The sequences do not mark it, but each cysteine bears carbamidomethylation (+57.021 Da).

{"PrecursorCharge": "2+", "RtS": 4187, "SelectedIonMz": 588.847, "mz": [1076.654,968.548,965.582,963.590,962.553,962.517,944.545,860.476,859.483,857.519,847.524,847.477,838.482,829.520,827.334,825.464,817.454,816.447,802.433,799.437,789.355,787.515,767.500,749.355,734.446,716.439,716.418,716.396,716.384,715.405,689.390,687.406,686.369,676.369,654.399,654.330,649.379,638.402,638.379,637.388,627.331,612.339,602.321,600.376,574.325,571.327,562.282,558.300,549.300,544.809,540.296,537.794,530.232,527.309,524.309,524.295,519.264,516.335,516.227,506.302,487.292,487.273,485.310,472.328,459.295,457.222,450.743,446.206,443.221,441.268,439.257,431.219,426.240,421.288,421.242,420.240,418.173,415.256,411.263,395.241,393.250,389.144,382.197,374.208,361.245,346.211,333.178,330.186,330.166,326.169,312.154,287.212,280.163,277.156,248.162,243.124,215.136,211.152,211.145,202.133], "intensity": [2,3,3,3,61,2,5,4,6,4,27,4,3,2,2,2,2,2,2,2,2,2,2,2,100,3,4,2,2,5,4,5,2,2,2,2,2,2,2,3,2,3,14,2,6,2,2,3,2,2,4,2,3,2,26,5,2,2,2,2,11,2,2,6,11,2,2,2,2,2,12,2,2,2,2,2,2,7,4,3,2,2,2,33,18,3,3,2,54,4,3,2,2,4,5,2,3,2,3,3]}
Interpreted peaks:
m/z 248.16: y2 +TK
m/z 361.25: y3 +I
m/z 524.31: y4 +Y
m/z 637.39: y5 +I
m/z 734.45: y6 +P
m/z 847.52: y7 +L
m/z 962.55: y8 +D
m/z 215.14: b2 +TL
m/z 330.17: b3 +D
m/z 540.30: b5 +LP
m/z 816.45: b7 +IY
m/z 506.30: y4-H2O
m/z 716.44: y6-H2O
m/z 829.52: y7-H2O
m/z 415.26: y7-H2O++
m/z 944.55: y8-H2O
m/z 312.15: b3-H2O
m/z 211.15: int LP
m/z 277.16: int IY
m/z 326.17: int DLP
m/z 374.21: int PIY
m/z 439.26: int LDLP
m/z 487.29: int LPIY
Best candidate: TLDLPIYITK - very strong
Precursor neutral mass: 1175.679 Da
Order not fixed by the main ion series: T1-L2, T9-K10

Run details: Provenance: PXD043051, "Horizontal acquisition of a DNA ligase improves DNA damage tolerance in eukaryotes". Sample species: Adineta vaga. Conditions of this sample: material: whole animal soluble protein extract. The enzyme used for digestion was trypsin. Recorded on timsTOF Pro.